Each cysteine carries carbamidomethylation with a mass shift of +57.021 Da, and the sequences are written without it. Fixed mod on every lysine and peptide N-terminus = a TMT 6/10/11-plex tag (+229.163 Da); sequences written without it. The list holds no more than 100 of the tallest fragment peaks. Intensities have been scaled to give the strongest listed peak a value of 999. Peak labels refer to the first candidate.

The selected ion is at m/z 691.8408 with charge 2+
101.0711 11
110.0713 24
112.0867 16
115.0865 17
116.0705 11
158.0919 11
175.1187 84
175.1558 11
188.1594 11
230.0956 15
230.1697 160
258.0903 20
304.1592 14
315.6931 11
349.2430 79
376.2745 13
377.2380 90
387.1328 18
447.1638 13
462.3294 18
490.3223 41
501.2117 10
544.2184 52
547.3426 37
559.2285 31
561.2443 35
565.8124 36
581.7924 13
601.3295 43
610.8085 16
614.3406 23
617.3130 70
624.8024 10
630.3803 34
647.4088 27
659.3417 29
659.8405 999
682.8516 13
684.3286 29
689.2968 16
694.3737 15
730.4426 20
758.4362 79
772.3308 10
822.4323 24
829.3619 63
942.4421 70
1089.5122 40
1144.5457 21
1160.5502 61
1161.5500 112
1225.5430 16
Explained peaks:
- Q immonium, 101.0711
- R-NH3 immonium, 112.0867
- y1-NH3, 158.0919
- y1, 175.1187
- whole tag, 230.1697
- y2, 304.1592
- a1, 349.2430
- b1, 377.2380
- y3-NH3, 447.1638
- a2, 462.3294
- b2, 490.3223
- y4-NH3, 544.2184
- b3, 547.3426
- y4, 561.2443
- b4-CH4SO, 630.3803
- prec-CH4SO^2+, 659.8405
- y5, 689.2968
- b4, 694.3737
- b5-CH4SO, 758.4362
- b5, 822.4323
- y7-CH4SO, 829.3619
- y8-CH4SO, 942.4421
Potential peptides: {"FLGM[+15.9949]QPCER": 0.99}
Chemical formula: C56[13C]4H96N15[15N]O17S2; Monoisotopic mass: 1381.6685 Da; Precursor error: -1.1 ppm; Intensity explained: 72%; Precursor neutral mass: 1381.667 Da; Residues whose order the peaks leave open: P6-C7

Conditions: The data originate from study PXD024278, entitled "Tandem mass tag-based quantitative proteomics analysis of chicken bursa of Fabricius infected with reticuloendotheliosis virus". The sample material stems from Gallus gallus. The study examines how reticuloendotheliosis virus infection changes the proteome of the chicken bursa of Fabricius over time. Uninfected control chickens were compared with chickens 7, 14, 21 and 28 days after intraperitoneal infection, three chickens per group, using TMT labelling with all groups pooled in each multiplexed set. The digestion used trypsin. Instrument = Q Exactive Plus; fragmentation = HCD.